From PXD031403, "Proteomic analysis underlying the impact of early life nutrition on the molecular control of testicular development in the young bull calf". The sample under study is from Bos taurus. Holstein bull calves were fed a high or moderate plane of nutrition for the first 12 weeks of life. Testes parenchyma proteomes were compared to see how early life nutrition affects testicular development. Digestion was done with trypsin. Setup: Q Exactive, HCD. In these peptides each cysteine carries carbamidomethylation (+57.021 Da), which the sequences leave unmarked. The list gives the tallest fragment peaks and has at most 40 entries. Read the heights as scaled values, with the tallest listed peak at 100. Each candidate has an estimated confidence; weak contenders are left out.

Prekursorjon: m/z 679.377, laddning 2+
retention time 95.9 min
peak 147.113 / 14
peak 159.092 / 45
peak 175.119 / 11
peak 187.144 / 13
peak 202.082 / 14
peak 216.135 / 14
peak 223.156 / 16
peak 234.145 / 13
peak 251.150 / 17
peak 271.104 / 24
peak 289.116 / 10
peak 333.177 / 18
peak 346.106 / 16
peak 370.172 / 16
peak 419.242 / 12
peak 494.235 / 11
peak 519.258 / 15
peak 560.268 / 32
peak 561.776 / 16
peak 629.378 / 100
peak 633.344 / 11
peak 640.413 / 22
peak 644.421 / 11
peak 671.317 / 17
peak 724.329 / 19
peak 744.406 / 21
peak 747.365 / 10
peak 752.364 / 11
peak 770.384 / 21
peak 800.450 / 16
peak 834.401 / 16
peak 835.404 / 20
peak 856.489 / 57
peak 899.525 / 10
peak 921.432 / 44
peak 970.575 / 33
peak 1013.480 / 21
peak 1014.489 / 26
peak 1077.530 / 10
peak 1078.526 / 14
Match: SNSVLLDPLPFR
ID confidence: very high
Modified residues: none
Molecular formula: C62H100N16O18
Protein: Gasdermin E (GSDME, E1BFC3)
Residues: 250-261
Species: Bos taurus
Neutral mass: 1356.739 Da
Order taken from the database: S1-N2, P8-L9, P10-F11
Annotation: 175.119 y1, 202.082 b2, 271.104 b3-H2O, 289.116 b3, 370.172 b4-H2O, 419.242 y3, 629.378 y5, 744.406 y6, 970.575 y8